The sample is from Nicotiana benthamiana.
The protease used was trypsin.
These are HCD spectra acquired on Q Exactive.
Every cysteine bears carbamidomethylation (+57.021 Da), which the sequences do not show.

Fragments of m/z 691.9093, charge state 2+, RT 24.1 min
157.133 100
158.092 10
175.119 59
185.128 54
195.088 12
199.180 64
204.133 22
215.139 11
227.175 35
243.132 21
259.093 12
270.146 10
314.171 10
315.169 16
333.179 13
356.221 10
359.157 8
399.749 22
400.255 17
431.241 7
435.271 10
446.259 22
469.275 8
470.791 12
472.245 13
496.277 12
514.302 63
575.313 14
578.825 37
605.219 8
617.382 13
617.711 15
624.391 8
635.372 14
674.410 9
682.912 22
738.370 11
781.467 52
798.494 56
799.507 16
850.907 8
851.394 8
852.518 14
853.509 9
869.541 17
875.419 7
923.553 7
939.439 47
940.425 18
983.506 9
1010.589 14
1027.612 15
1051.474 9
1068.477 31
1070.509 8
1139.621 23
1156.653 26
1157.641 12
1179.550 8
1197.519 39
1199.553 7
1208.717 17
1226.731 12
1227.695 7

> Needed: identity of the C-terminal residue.
Arginine [R].

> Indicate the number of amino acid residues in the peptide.
The peptide has 13 residues.

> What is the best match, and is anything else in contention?
LIESAAPGIISRR
Probability correct: 0.99
Other candidates: -

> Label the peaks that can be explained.
* 158.092 = y1-NH3
* 175.119 = y1
* 199.180 = a2
* 227.175 = b2
* 356.221 = b3
* 359.157 = internal ESAA
* 399.749 = y7 2+
* 435.271 = y8 2+
* 470.791 = y9 2+
* 496.277 = b5-H2O
* 514.302 = y10 2+
* 578.825 = y11 2+
* 635.372 = y12 2+
* 682.912 = parent-H2O 2+
* 781.467 = y7-NH3
* 798.494 = y7
* 852.518 = y8-NH3
* 869.541 = y8
* 923.553 = y9-NH3
* 1010.589 = y10-NH3
* 1027.612 = y10
* 1139.621 = y11-NH3
* 1156.653 = y11
* 1208.717 = b12

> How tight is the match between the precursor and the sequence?
Calculated m/z: 691.9094; error: -0.1 ppm.